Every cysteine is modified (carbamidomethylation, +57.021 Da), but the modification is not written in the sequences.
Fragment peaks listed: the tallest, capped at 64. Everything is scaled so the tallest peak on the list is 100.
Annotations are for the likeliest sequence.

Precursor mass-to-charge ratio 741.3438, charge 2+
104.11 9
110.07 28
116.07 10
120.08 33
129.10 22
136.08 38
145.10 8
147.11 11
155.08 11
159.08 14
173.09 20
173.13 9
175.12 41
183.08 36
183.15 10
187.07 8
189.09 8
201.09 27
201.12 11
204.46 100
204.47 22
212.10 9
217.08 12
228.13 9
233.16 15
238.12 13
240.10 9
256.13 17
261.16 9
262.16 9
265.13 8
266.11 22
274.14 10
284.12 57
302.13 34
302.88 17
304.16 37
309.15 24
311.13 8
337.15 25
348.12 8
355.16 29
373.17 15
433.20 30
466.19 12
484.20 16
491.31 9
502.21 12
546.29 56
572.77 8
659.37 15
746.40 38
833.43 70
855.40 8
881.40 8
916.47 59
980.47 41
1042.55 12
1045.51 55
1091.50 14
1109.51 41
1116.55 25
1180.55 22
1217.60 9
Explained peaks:
mz,ion
175.12,y1 +R
304.16,y2 +E
433.20,y3 +E
546.29,y4 +L
659.37,y5 +I
746.40,y6 +S
833.43,y7 +S
980.47,y8 +M[Oxidation]
1109.51,y9 +E
1180.55,y10 +A
201.09,b2 +[Acetyl]-TG
302.13,b3 +T
373.17,b4 +A
502.21,b5 +E
916.47,y8-CH4SO
1045.51,y9-CH4SO
1091.50,y9-H2O
1116.55,y10-CH4SO
1217.60,y11-CH4SO
183.08,b2-H2O
284.12,b3-H2O
355.16,b4-H2O
484.20,b5-H2O
116.07,a1
173.09,a2
274.14,a3
159.08,int. GT
173.13,int. SI-CO
201.12,int. SI
348.12,int. AEM[Oxidation]
Suggested sequence: [Acetyl]-TGTAEM[Oxidation]SSILEER 85%
Matched intensity: 60% | Cleavages seen: 11 of 12 | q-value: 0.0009 | From protein: ATP synthase F(1) complex subunit alpha, mitochondrial (Atp5f1a, Q03265) | Location: 46-58 | Organism: Mus musculus | Stretches of unproven order: T1-G2

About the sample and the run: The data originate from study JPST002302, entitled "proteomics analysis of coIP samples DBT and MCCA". The origin of the sample is Mus musculus. Recorded for this sample: genotype: wild type; treatment: anti-MCCA antibody pull-down. Cleaved with trypsin. Mass spectrometer: Q Exactive. Fragmentation method: HCD.